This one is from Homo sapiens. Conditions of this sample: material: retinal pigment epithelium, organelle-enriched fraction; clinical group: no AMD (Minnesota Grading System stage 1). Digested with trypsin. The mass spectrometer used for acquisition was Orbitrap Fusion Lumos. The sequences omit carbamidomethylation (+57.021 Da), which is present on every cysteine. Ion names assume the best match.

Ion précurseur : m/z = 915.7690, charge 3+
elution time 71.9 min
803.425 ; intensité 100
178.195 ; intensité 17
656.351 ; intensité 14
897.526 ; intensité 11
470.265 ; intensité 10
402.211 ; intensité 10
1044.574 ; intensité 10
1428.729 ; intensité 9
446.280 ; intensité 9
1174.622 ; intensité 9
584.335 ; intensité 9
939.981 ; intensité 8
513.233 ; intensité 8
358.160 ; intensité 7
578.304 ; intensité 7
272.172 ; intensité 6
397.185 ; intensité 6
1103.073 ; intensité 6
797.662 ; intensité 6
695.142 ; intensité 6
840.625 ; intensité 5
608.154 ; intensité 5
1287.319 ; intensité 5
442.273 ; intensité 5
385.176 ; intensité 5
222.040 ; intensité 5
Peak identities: 358.16 = b3, 402.21 = y6++, 513.23 = int. PTGEQ, 578.30 = y4, 803.43 = y6, 1044.57 = y8, 1428.73 = y12
Proposed sequence: EVEEELATSGGQSPTGEQIPQFQQR (about even)
Measured neutral mass: 2744.285 Da